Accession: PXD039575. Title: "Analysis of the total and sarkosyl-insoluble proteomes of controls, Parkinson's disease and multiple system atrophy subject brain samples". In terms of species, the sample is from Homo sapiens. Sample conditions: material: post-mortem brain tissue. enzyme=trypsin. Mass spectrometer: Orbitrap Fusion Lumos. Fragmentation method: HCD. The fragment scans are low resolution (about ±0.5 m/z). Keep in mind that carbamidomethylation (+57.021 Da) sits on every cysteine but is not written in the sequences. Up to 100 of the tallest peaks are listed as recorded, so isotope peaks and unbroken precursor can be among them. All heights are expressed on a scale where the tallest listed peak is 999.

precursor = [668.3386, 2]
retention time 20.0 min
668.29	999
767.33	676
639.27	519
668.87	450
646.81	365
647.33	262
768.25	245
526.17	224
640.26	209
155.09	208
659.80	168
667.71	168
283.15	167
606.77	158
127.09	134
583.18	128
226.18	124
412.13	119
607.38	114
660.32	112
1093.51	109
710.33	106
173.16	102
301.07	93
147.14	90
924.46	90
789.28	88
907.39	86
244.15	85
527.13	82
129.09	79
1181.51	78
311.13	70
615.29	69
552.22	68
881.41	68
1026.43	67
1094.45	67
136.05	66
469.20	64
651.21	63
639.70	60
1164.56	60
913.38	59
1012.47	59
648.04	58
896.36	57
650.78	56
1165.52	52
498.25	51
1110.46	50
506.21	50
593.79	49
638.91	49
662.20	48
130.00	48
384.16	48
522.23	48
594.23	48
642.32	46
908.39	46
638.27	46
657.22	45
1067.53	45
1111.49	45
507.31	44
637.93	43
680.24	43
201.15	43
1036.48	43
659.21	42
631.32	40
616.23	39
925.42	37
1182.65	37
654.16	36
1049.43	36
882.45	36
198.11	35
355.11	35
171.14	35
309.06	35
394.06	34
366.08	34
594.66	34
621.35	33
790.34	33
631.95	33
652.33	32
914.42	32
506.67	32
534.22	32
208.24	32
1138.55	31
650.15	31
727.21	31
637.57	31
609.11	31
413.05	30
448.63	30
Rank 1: GPAGER(cit)GSPGPAGPK
P(correct): 0.90
Theoretical neutral mass: 1334.6579 Da; Precursor mass error: +3.6 ppm; Intensity explained: 37%; Source protein: Collagen alpha-1(I) chain (COL1A1, P02452); Location: 506-520; Order not shown by the fragments: S8-P9, P11-A12
Identified fragments: 127.09 (a2), 129.09 (y1-H2O), 147.14 (y1), 155.09 (b2), 198.11 (a3), 226.18 (b3 or y2-H2O), 244.15 (y2), 283.15 (b4), 301.07 (y3), 355.11 (y4-NH3), 394.06 (b5-H2O), 412.13 (b5), 413.05 (b5 13C), 469.20 (y5), 526.17 (y6), 527.13 (y6 13C), 552.22 (b6-NH3), 639.70 (y14²⁺), 710.33 (y8), 767.33 (y9), 768.25 (y9 13C), 907.39 (y10-NH3), 908.39 (y10-NH3 13C), 924.46 (y10), 925.42 (y10 13C), 1036.48 (y11-NH3), 1093.51 (y12-NH3), 1094.45 (y12-NH3 13C), 1110.46 (y12), 1111.49 (y12 13C), 1164.56 (y13-NH3), 1165.52 (y13-NH3 13C), 1181.51 (y13), 1182.65 (y13 13C)